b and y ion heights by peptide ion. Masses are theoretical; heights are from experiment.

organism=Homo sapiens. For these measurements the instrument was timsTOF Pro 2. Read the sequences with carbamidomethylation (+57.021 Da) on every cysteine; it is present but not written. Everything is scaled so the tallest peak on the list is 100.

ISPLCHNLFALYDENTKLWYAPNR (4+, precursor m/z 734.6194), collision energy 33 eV
[201.123,70] <b2>
[386.215,75] <y3>
[457.252,25] <y4>
[524.290,27] <y8^2>
[541.776,47] <b9^2>
[574.814,41] <y9^2>
[577.295,46] <b10^2>
[620.315,62] <y5>
[631.836,22] <y10^2>
[696.357,70] <y11^2>
[708.350,10] <b6>
[753.870,71] <y12^2>
[806.394,24] <y6>
[835.402,25] <y13^2>
[837.403,51] <b14^2>
[891.944,48] <y14^2>
[919.478,21] <y7>
[927.463,100] <y15^2>
[935.477,11] <b8>
[1000.997,50] <y16^2>
[1047.573,23] <y8>
[1057.539,26] <y17^2>
[1065.538,40] <b18^2>
[1082.545,25] <b9>
[1114.560,35] <y18^2>
[1148.621,22] <y9>
[1153.582,11] <b10>
[1183.090,12] <y19^2>
[1262.664,46] <y10>
[1266.666,28] <b11>

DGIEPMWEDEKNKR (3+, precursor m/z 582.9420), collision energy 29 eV
[286.140,43] <b3>
[303.214,9] <y2>
[417.257,58] <y3>
[545.352,72] <y4>
[552.775,44] <y8^2>
[618.296,100] <y9^2>
[666.822,76] <y10^2>
[674.394,45] <y5>
[731.343,9] <y11^2>
[789.421,40] <y6>
[918.464,22] <y7>
[1104.543,9] <y8>
[1235.584,42] <y9>

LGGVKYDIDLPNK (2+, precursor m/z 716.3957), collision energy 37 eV
[327.203,52] <b4>
[358.208,100] <y3>
[471.293,31] <y4>
[618.361,63] <b6>
[814.430,42] <y7>
[961.499,47] <b9>
[1105.589,24] <y9>
[1171.636,10] <b11>

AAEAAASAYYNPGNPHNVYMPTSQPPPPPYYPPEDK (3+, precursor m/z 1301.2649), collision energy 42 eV
[414.198,50] <b5>
[488.235,11] <y4>
[572.267,56] <b7>
[585.288,21] <y5>
[698.843,23] <y12^2>
[748.351,27] <y6>
[762.872,70] <y13^2>
[806.368,9] <b9>
[806.388,20] <y14^2>
[905.438,22] <y16^2>
[970.959,100] <y17^2>
[1046.963,22] <b20^2>
[1083.474,10] <b11>
[1202.573,14] <y10>
[1227.575,55] <y21^2>
[1253.558,38] <b24^2>
[1299.626,10] <y11>
[1333.123,56] <y23^2>
[1351.591,9] <b14>
[1396.678,11] <y12>
[1399.137,33] <b27^2>
[1410.160,22] <y25^2>
[1467.182,19] <y26^2>
[1548.714,23] <y27^2>

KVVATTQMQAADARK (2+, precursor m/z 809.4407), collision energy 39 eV
[374.251,36] <y3>
[398.276,49] <b4>
[600.372,17] <b6>
[631.352,33] <y6>
[728.430,46] <b7>
[759.411,61] <y7>
[890.451,14] <y8>
[1018.510,36] <y9>
[1119.557,100] <y10>
[1220.605,17] <y11>
[1291.642,58] <y12>
[1315.667,60] <b13>
[1390.711,14] <y13>
[1489.779,18] <y14>

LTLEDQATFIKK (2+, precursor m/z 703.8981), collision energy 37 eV
[388.292,53] <y3>
[535.360,28] <y4>
[572.293,81] <b5>
[707.445,53] <y6>
[1079.573,85] <y9>
[1192.657,100] <y10>

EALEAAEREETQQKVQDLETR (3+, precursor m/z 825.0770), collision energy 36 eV
[276.167,82] <y2>
[314.171,22] <b3>
[494.775,100] <y8^2>
[514.251,45] <b5>
[518.293,24] <y4>
[564.762,24] <b10^2>
[622.833,35] <y10^2>
[633.320,45] <y5>
[673.357,28] <y11^2>
[714.330,12] <b7>
[737.878,73] <y12^2>
[743.344,71] <b13^2>
[761.379,14] <y6>
[807.392,100] <b14^2>
[856.926,48] <b15^2>
[860.447,64] <y7>
[870.432,11] <b8>
[880.450,23] <y14^2>
[920.955,11] <b16^2>
[944.972,64] <y15^2>
[978.469,15] <b17^2>
[980.490,59] <y16^2>
[988.542,27] <y8>
[1016.009,69] <y17^2>
[1116.601,29] <y9>
[1128.517,22] <b10>
[1150.056,32] <b20^2>
[1172.591,27] <y20^2>
[1244.659,12] <y10>
[1357.623,48] <b12>

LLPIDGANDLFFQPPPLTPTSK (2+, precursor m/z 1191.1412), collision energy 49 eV
[432.245,100] <y4>
[743.430,20] <y7>
[840.483,39] <y8>
[937.535,39] <y9>
[1169.620,44] <b11>
[1212.662,16] <y11>
[1316.688,36] <b12>